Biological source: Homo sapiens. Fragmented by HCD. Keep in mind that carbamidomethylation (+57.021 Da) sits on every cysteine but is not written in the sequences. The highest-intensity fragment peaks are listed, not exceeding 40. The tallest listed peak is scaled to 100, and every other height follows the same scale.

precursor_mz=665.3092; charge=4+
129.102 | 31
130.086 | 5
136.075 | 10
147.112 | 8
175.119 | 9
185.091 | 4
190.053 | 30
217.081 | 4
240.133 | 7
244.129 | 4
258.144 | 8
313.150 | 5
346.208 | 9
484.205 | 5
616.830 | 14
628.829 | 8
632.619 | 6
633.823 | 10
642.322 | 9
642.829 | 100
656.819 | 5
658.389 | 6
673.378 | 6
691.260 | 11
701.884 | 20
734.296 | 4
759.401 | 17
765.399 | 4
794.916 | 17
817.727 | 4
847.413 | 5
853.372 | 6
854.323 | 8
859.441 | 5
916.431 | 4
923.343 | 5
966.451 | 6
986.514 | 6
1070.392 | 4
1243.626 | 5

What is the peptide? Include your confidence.
[Acetyl]-M[Oxidation]EEKDYSEADGLSERTTPSKAQK
How sure: 99%
Close rivals: -

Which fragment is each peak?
{"y1-H2O": 129.102, "y1-NH3": 130.086, "Imm-Y": 136.075, "y1": 147.112, "internal PS": 185.091, "b1": 190.053, "internal SE": 217.081, "internal KD": 244.129, "y2-NH3": 258.144, "y3": 346.208, "y11++": 616.830, "y6": 658.389, "y12++": 673.378, "b5": 691.260, "y13++": 701.884, "y14++": 759.401, "y15++": 794.916, "b6": 854.323, "y16++": 859.441, "b7-H2O": 923.343, "b8": 1070.392}

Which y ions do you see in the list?
y1, y3, y6, y11, y12, y13, y14, y15 and y16.